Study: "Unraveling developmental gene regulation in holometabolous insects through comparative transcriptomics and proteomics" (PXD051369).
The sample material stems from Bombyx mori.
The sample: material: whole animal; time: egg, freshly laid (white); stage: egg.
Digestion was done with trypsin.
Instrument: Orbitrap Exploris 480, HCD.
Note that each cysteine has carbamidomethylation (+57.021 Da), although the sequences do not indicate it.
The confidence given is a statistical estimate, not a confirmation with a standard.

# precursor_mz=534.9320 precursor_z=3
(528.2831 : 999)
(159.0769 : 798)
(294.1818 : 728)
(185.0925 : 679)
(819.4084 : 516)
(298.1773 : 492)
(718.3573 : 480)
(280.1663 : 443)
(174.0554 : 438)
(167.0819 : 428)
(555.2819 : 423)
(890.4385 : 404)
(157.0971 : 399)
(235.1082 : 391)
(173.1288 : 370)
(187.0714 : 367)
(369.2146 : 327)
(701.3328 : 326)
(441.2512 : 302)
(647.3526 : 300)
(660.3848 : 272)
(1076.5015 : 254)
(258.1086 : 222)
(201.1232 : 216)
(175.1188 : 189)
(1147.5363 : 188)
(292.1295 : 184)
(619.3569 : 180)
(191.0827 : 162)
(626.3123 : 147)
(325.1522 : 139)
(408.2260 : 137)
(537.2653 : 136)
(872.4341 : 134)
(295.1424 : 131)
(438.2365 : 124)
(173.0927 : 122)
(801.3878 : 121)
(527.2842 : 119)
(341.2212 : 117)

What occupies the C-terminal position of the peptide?
Lysine (K).

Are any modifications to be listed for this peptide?
Yes. On the peptide: oxidation to kynurenine on W11.

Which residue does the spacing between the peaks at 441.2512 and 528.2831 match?
That is a gap of 87.0319, so it matches serine (S) (residue mass 87.0320).

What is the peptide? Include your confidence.
SAPSLAGEATW(kyn)SFFK
Confidence in the match: 90%

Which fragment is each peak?
157.0971: int. PS-CO, 159.0769: b2, 167.0819: int. PS-H2O, 173.0927: int. AT, 173.1288: int. SL-CO, 185.0925: int. PS, 187.0714: int. GE, 201.1232: int. SL, 235.1082: int. SF, 258.1086: int. AGE, 280.1663: int. PSL-H2O, 292.1295: int. TW(kyn), 294.1818: y2, 295.1424: int. FF, 298.1773: int. PSL, 325.1522: b4-H2O, 369.2146: int. APSL, 438.2365: b5-H2O, 441.2512: y3, 527.2842: b6, 528.2831: y4, 555.2819: int. PSLAGE, 701.3328: y5-NH3, 718.3573: y5, 801.3878: y6-H2O, 819.4084: y6, 872.4341: y7-H2O, 890.4385: y7, 1076.5015: y9, 1147.5363: y10